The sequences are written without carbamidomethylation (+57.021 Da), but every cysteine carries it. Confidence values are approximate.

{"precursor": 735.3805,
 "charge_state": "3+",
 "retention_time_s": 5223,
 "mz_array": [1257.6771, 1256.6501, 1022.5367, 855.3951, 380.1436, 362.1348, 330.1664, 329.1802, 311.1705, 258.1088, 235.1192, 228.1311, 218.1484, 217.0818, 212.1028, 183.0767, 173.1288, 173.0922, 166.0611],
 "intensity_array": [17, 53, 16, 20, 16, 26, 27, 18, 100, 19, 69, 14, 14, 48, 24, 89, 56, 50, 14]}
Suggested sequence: EAGVYSEIVPHTFTAAEIAAK (prob. 60%) / other (prob. 40%)
Observed mass: 2203.120 Da
Peak labels:
183.08  b2-18
1256.65  y12
173.09  a2
330.17  int. SEI
362.13  int. YSE-18
258.11  b3
380.14  int. YSE
1022.54  y10
218.15  y2

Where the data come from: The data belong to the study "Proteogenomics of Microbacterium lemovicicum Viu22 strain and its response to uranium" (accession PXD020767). The specimen is from Microbacterium sp. LEw-1055. Sample conditions: strain: Viu22. Protein digestion was performed with trypsin. What were the spectra measured on? Q Exactive HF.